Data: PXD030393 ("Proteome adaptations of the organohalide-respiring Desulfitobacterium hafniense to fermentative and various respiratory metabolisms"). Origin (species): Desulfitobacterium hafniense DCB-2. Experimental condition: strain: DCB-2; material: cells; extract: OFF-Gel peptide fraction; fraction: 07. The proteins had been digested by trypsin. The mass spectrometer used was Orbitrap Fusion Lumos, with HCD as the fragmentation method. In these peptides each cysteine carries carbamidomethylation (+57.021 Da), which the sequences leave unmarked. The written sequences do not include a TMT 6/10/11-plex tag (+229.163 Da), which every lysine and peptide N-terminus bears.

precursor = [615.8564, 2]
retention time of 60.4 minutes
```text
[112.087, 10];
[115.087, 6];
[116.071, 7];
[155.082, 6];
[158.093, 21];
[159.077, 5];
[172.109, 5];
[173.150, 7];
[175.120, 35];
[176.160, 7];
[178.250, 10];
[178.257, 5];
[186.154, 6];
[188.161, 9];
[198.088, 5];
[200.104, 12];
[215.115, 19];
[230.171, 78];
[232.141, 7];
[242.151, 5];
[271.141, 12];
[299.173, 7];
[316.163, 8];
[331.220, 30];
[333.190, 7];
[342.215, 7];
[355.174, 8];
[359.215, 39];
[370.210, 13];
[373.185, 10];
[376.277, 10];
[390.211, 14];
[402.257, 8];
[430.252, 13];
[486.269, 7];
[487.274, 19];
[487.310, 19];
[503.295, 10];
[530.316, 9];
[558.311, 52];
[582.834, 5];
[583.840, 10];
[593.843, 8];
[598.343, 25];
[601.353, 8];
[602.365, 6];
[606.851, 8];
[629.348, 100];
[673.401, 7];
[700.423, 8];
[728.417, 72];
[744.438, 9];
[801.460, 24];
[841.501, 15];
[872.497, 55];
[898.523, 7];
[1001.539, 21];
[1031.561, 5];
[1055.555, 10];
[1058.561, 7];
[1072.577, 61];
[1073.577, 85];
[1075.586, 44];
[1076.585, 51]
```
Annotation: R-17 immonium at 112.087, y1-17 at 158.093, int GT at 159.077, y1 at 175.120, int AGA at 200.104, y2-17 at 215.115, tag ion at 230.171, y2 at 232.141, int AAV at 242.151, int AGAA at 271.141, int GAAV at 299.173, y3-17 at 316.163, a1 at 331.220, y3 at 333.190, b1 at 359.215, y4-17 at 373.185, y4 at 390.211, a2 at 402.257, b2 at 430.252, y5-17 at 486.269, b3 at 487.274, y5 at 503.295, a4 at 530.316, b4 at 558.311, a5 at 601.353, y6 at 602.365, parent-18(2+) at 606.851, b5 at 629.348, y7 at 673.401, a6 at 700.423, b6 at 728.417, y8 at 744.438, y9 at 801.460, b7 at 841.501, y10 at 872.497, b8 at 898.523
Possible sequences:
1. EAGAAVIGTGR	99%
Formula: C49[13C]4H92N15[15N]O17
Theoretical neutral mass: 1229.6931 Da
Precursor error: +4.2 ppm
Bond coverage: 10 of 10
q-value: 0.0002
Protein: Malate dehydrogenase (Oxaloacetate-decarboxylating) (NADP(+)) (Dhaf_0902, B8FY78)
Organism: Desulfitobacterium hafniense
Order taken from the database: none